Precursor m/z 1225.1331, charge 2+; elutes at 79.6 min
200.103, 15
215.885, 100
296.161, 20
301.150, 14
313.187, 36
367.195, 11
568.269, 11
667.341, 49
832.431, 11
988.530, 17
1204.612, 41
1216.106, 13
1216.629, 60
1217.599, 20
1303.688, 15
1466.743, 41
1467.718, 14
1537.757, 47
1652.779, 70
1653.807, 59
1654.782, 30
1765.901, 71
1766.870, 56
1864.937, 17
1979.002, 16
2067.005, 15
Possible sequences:
- QALASNVIDAYVSERPEALSSTK (prob. 0.99)
Protein: ABC transporter substrate-binding protein/permease (IGS65_006610, A0AAX1K1S9)
Protein positions: 182-204
Protein's organism: Streptococcus mutans
Fragment matches: 200.103 is b2, 296.161 is b3-17, 301.150 is internal-SNV, 313.187 is b3, 367.195 is b4-17, 568.269 is b6-17, 667.341 is b7-17, 832.431 is y8, 988.530 is y9, 1204.612 is y11, 1216.106 is parent-18^2, 1216.629 is parent-17^2, 1303.688 is y12, 1466.743 is y13, 1537.757 is y14, 1765.901 is y16, 1864.937 is y17, 1979.002 is y18

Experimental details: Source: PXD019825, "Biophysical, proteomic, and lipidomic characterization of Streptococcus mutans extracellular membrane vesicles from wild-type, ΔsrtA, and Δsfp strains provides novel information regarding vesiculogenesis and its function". The sample analysed here came from Streptococcus mutans serotype C. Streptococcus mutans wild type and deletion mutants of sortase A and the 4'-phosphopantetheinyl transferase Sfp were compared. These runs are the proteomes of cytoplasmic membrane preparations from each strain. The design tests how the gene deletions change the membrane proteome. Experimental condition: material: cytoplasmic membrane; medium: Terleckyj defined medium; genotype: srtA deletion. The peptides result from digestion with trypsin. Instrument: Q Exactive HF.